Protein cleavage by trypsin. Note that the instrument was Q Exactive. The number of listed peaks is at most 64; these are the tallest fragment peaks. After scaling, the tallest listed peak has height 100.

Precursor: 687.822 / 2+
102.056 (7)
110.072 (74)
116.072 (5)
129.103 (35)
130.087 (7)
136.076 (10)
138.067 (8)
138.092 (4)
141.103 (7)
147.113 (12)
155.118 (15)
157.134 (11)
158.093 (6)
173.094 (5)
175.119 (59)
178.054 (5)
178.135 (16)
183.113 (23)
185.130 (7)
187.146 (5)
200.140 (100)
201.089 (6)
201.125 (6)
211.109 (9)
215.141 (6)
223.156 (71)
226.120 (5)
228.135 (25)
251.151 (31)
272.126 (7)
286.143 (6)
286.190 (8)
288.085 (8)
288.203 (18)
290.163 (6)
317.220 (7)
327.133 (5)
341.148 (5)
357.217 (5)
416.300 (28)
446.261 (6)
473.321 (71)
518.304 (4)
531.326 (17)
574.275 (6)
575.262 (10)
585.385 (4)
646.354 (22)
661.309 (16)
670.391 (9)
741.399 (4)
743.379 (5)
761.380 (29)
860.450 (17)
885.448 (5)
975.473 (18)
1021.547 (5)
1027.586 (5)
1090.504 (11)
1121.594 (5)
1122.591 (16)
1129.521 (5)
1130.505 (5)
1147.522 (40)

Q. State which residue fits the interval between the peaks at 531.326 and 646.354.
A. The residue mass of aspartate (D) is 115.027, which matches the gap of 115.028.

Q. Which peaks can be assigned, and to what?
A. 158.09 [y1-NH3], 175.12 [y1], 200.14 [a2], 211.11 [b2-NH3], 228.14 [b2], 286.14 [int LGD], 288.09 [int GDD], 288.20 [y2], 357.22 [int DKL], 416.30 [y3], 531.33 [y4], 646.35 [y5], 761.38 [y6], 860.45 [y7], 975.47 [y8], 1090.50 [y9], 1129.52 [y10-H2O], 1130.51 [y10-NH3], 1147.52 [y10]

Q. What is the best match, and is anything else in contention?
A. NLGDDVDDDKLR
Probability correct: 90%

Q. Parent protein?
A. Polyadenylate-binding protein, cytoplasmic and nuclear (pabp-1, Q7S6N6), residues 350 to 361.

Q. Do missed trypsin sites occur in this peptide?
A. The enzyme failed to cut after K10, giving a count of 1.